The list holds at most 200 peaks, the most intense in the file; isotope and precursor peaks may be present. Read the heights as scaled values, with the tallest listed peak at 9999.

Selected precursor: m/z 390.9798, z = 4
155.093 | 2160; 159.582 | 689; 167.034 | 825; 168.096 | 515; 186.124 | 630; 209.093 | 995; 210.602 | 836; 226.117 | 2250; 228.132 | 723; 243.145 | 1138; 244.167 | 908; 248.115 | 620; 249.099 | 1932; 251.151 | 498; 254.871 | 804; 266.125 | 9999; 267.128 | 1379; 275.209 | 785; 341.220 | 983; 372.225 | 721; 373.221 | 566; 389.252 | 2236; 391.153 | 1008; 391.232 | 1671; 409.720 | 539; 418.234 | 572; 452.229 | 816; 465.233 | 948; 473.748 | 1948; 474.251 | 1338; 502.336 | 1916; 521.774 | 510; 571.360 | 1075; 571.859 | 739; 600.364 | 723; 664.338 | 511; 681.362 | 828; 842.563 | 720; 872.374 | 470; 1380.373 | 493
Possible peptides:
* HQPGGGK[Carbamidomethyl]VQIINKK - moderate, 70%
Labelled peaks: 210.602 b4^2+; 226.117 internal-QP; 243.145 internal-GK[Carbamidomethyl]; 248.115 b2-18; 249.099 b2-17; 266.125 b2; 267.128 b2 isotope; 275.209 y2; 341.220 internal-VQI; 372.225 y3-17; 389.252 y3; 409.720 b8^2+; 465.233 b9-17^2+; 473.748 b9^2+; 474.251 b9^2+ isotope; 502.336 y4; 521.774 b10-17^2+; 571.360 y10^2+; 571.859 y10^2+ isotope

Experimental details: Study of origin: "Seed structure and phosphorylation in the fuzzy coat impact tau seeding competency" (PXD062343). Source species: Homo sapiens. The sample: treatment: GSK3 beta kinase. The peptides come from proteins digested with trypsin. Fragmentation by HCD; spectra measured on Orbitrap Exploris 480.